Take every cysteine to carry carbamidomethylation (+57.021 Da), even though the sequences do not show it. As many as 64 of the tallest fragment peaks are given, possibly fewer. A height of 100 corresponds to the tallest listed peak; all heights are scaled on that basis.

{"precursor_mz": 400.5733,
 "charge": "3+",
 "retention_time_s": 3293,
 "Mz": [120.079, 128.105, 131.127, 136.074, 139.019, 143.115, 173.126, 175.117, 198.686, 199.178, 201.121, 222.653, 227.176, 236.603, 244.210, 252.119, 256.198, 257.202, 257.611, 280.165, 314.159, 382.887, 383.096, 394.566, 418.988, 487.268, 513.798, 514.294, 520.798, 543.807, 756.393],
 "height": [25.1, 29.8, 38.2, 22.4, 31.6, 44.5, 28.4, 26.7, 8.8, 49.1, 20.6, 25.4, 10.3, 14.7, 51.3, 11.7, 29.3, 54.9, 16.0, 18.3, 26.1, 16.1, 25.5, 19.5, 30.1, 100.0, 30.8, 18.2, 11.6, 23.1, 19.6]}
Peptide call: LLSLVDDIRR, firm
Modifications: none; Chemical formula: C52H94N16O16; Precursor mass error: -4.4 ppm; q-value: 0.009; Residues whose order the peaks leave open: S3-D6, I8-R9
Peak annotations:
y1	175.117
y3++	222.653
y4++	280.165
y8++	487.268
y9++	543.807
y6-NH3	756.393
a2	199.178
prec-H2O+++	394.566

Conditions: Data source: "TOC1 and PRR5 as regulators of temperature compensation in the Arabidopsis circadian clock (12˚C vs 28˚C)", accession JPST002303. Species: Arabidopsis thaliana. The enzyme used for digestion was trypsin. MS2 spectra: HCD, acquired on Orbitrap Exploris 480.